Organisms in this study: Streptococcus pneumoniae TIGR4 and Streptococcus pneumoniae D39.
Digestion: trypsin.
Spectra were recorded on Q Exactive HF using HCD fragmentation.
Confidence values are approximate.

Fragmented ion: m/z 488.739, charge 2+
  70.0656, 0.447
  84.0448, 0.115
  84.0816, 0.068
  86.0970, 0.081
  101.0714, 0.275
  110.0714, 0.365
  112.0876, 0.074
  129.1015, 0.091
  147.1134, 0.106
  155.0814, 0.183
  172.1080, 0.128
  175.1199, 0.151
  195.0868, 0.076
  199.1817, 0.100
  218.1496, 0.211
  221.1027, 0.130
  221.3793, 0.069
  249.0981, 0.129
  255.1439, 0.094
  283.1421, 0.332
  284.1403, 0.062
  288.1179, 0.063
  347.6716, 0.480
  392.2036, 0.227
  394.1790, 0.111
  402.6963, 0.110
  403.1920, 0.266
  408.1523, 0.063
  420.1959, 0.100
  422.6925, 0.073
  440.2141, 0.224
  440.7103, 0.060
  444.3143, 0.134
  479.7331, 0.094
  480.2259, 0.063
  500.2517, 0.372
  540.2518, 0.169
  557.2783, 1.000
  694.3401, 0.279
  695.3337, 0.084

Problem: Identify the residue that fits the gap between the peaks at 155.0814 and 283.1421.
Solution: The residue mass of glutamine (Q) is 128.0586, which matches the gap of 128.0607.

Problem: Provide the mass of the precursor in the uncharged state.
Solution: 975.463 Da, which is the difference m/z − 1.00728 multiplied by 2.

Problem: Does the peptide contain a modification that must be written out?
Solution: No modification to report.

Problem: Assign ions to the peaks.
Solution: y1 (175.1199); y4 (500.2517); y5 (557.2783); y6 (694.3401); y6^2 (347.6716); y8^2 (440.2141); b2 (155.0814); b3 (283.1421); b4 (420.1959); y5-17 (540.2518); y7-17^2 (403.1920); a3 (255.1439); a4 (392.2036); parent-18^2 (479.7331); parent-17^2 (480.2259); int HG (195.0868); imm(P) (70.0656); imm(Q-17) (84.0448); imm(Q) (101.0714); imm(H) (110.0714); imm(R-17) (112.0876)

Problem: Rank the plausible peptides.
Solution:
#1 PGQHGPNNR (confident)

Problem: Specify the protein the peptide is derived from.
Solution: Small ribosomal subunit protein uS4 (rpsD, Q04MZ3, Streptococcus pneumoniae), residues 33 to 41.